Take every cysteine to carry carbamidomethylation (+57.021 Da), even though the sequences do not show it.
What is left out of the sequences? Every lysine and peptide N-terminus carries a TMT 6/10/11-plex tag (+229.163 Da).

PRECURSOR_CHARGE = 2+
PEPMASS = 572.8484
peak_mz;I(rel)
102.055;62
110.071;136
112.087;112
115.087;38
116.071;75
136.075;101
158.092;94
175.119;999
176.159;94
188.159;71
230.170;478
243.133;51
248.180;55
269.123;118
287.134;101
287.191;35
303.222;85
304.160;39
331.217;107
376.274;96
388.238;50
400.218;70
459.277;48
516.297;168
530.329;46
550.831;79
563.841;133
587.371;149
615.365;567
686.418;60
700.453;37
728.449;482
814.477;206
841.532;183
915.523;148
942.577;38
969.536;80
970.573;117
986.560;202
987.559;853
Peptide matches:
1. TGAGVIIER: 99%
Theoretical neutral mass: 1143.6815 Da; Error: +0.7 ppm; Intensity explained: 67%; Bonds covered: 8 of 8; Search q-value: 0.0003; Neutral mass: 1143.682 Da
Fragment ions: [(102.055, "imm E"), (112.087, "imm R-17"), (158.092, "y1-17"), (175.119, "y1"), (230.170, "whole tag"), (243.133, "internal IE"), (287.134, "y2-17"), (303.222, "a1"), (304.160, "y2"), (331.217, "b1"), (388.238, "b2"), (400.218, "y3-17"), (459.277, "b3"), (516.297, "b4"), (530.329, "y4"), (563.841, "parent-18^2"), (587.371, "a5"), (615.365, "b5"), (686.418, "y6"), (700.453, "a6"), (728.449, "b6"), (814.477, "y8"), (841.532, "b7"), (942.577, "a8"), (970.573, "b8")]

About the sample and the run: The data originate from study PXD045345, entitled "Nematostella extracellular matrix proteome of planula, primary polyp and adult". In terms of species, the sample is from Nematostella vectensis. Conditions of this sample: material: decellularized mesoglea (extracellular matrix). The peptides come from proteins digested with trypsin. For these measurements the instrument was Q Exactive.